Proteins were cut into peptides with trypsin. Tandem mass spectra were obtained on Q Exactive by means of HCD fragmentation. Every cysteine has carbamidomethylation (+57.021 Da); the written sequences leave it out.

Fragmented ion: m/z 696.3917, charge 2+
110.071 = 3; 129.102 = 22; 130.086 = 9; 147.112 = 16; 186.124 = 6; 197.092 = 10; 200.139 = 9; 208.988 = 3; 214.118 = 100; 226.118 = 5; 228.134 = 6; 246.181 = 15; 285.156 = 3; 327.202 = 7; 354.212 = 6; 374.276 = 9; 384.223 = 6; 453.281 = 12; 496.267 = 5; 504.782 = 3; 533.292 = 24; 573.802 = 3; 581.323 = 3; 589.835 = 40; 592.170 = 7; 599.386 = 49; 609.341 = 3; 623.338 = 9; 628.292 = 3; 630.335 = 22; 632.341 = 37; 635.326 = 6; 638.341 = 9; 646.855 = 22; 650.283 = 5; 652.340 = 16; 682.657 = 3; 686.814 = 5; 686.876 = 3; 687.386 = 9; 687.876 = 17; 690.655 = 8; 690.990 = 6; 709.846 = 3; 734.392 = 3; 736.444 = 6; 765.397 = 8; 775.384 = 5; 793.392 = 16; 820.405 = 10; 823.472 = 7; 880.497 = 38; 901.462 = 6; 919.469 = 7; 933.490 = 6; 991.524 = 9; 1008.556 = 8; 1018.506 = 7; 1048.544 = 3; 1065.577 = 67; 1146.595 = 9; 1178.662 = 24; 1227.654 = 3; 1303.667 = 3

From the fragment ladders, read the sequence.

For precursor m/z 696.3917 and charge 2+: neutral mass 1390.769 Da.

y series, C-terminal end first, starting from the mass of water plus a proton (19.018):
y1 147.112: +128.094 = K
y2 246.181: +99.069 = V
y3 374.276: +128.095 = K
y5 599.386: +225.110 = a gap, perhaps P + Q
y6 736.444: +137.058 = H
y7 823.472: +87.028 = S
y8 880.497: +57.025 = G
y9 1008.556: +128.059 = Q
y10 1065.577: +57.021 = G
y11 1178.662: +113.085 = L/I
MH+ minus the last y ion: 213.11 = a gap, perhaps G + R, or N + V

From a start of one proton (1.007), the b ions read from the N-terminal end:
b2 214.118: +213.111 = a gap, perhaps G + R, or N + V
b3 327.202: +113.084 = L/I
b4 384.223: +57.021 = G
b 793.392: +409.169 = a gap, left open
b 1018.506: +225.114 = a gap, perhaps P + Q
b 1146.595: +128.089 = K
Spacing between the final b ion and MH+ minus water: 227.17 = a gap, perhaps K + V

What the steps support is <213.111>LGQGSH<225.114>KVK; they leave the rest open. L = Leu or Ile.

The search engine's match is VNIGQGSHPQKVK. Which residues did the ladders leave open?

- VN: calculated 213.111, observed 213.111
- PQ: calculated 225.111, observed 225.114
The peptide's calculated mass is 1390.768 Da.

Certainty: very strong, 99%
Matched peaks: {"y1": 147.11, "y2": 246.18, "y3": 374.28, "y5": 599.39, "y6": 736.44, "y7": 823.47, "y8": 880.50, "y9": 1008.56, "y9^2": 504.78, "y10": 1065.58, "y10^2": 533.29, "y11": 1178.66, "y11^2": 589.84, "y12^2": 646.86, "b2": 214.12, "b3": 327.20, "b4": 384.22, "b8": 793.39, "b10": 1018.51, "b11": 1146.60, "b11^2": 573.80, "b12^2": 623.34, "y1-18": 129.10, "y1-17": 130.09, "y9-17": 991.52, "y9-17^2": 496.27, "y10-17": 1048.54, "y11-17^2": 581.32, "y12-17^2": 638.34, "b2-17": 197.09, "b8-18": 775.38, "b12-18": 1227.65, "a2": 186.12, "a8": 765.40, "precursor-18^2": 687.39, "precursor-17^2": 687.88, "NI-28 internal": 200.14, "PQ internal": 226.12, "NI internal": 228.13, "NIG internal": 285.16, "PQK internal": 354.21, "PQKV internal": 453.28, "imm H": 110.07}